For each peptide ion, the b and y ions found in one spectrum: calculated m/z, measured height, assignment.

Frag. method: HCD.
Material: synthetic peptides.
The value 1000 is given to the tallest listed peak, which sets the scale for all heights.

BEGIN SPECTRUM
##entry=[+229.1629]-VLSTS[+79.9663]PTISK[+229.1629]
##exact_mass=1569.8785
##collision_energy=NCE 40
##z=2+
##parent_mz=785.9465
|Peak m/z|Abundance|Ion|
|---:|---:|---:|
|329.239|1000|b1|
|376.276|680|y1|
|442.323|490|b2|
|463.308|620|y2|
|529.355|370|b3|
|576.392|200|y3|
|630.402|120|b4|
|677.440|80|y4|
|774.492|500|y5|
END SPECTRUM

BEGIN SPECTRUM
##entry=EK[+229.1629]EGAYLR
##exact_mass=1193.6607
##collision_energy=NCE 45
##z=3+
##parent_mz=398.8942
|Peak m/z|Abundance|Ion|
|---:|---:|---:|
|175.119|1000|y1|
|288.203|330|y2|
|451.266|260|y3|
|487.308|160|b2|
|522.303|90|y4|
|579.325|130|y5|
|708.367|20|y6|
END SPECTRUM

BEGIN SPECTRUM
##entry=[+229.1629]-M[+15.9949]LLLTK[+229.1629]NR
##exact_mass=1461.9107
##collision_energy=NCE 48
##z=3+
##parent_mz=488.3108
|Peak m/z|Abundance|Ion|
|---:|---:|---:|
|175.119|1000|y1|
|289.162|70|y2|
|323.714|200|y3^2+|
|374.237|90|y4^2+|
|377.206|130|b1|
|430.779|60|y5^2+|
|487.321|90|y6^2+|
|490.290|150|b2|
|543.863|90|y7^2+|
|747.467|50|y4|
|860.552|60|y5|
|973.636|30|y6|
END SPECTRUM

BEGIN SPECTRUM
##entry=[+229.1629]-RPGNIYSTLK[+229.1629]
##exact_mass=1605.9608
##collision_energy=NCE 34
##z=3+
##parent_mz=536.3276
|Peak m/z|Abundance|Ion|
|---:|---:|---:|
|193.639|47|b1^2+|
|245.184|23|y2^2+|
|270.676|47|b3^2+|
|295.707|23|y3^2+|
|327.698|349|b4^2+|
|376.276|884|y1|
|384.240|395|b5^2+|
|386.271|116|b1|
|465.772|698|b6^2+|
|489.360|651|y2|
|509.288|395|b7^2+|
|559.811|372|b8^2+|
|590.407|512|y3|
|611.356|47|y9^2+|
|616.353|140|b9^2+|
|654.388|70|b4|
|677.440|1000|y4|
|767.473|116|b5|
|840.503|349|y5|
|930.536|70|b6|
|953.587|47|y6|
|1017.568|23|b7|
|1118.616|47|b8|
|1221.704|23|y9|
|1231.700|47|b9|
END SPECTRUM